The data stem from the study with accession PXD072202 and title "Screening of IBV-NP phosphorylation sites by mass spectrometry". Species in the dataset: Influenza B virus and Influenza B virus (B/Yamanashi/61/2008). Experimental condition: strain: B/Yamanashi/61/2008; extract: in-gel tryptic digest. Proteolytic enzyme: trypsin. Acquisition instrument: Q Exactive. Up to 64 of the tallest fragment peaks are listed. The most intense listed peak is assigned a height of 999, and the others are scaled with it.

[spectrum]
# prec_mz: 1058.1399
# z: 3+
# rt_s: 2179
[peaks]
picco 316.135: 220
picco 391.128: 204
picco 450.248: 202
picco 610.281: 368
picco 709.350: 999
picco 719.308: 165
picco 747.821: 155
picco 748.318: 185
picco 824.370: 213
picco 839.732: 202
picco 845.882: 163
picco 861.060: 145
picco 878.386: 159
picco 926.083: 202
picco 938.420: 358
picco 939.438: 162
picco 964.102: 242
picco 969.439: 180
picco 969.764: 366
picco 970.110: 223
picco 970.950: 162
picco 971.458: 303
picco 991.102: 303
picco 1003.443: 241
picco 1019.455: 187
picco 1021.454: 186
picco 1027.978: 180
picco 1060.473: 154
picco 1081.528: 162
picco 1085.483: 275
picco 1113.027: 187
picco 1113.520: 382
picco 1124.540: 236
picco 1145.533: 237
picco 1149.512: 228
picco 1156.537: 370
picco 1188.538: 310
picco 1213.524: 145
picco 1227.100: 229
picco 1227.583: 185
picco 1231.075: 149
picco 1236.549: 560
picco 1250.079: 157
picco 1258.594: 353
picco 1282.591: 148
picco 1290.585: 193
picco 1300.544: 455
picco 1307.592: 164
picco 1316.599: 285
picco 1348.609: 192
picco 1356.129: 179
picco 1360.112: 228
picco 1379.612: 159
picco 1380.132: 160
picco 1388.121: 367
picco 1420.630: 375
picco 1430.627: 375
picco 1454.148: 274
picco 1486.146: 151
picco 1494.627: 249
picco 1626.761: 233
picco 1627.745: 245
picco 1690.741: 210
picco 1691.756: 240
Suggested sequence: TTMGSDGFSGLNHIM(ox)IGHSQM(ox)NDVC(cam)FQR
Confidence: 0.90
Other possibilities: none
Mods: oxidation on M15, oxidation on M21 and carbamidomethylation on C25
Elemental formula: C130H202N40O45S4
Error: +11.0 ppm
Intensity explained: 44%
Bond coverage: 11 of 27
From protein: Nucleoprotein (NP, A0A6G9JWQ2)
Residues: 184-211
Species: Influenza B
Peak identities:
316.14 → b3-H2O
391.13 → int(MGSD)
450.25 → y3
610.28 → y4
709.35 → y5
719.31 → y11^2
747.82 → y12^2
748.32 → y12^2 M+1
824.37 → y6
938.42 → y7
1021.45 → y8-CH4SO
1149.51 → y9-CH4SO
1156.54 → y20-CH4SO^2
1188.54 → y20^2
1213.52 → y9
1236.55 → y10-CH4SO
1258.59 → y22-CH4SO^2
1290.59 → y22^2
1300.54 → y10
1430.63 → y12-CH4SO
1494.63 → y12
1690.74 → y14-CH4SO
1691.76 → y14-CH4SO M+1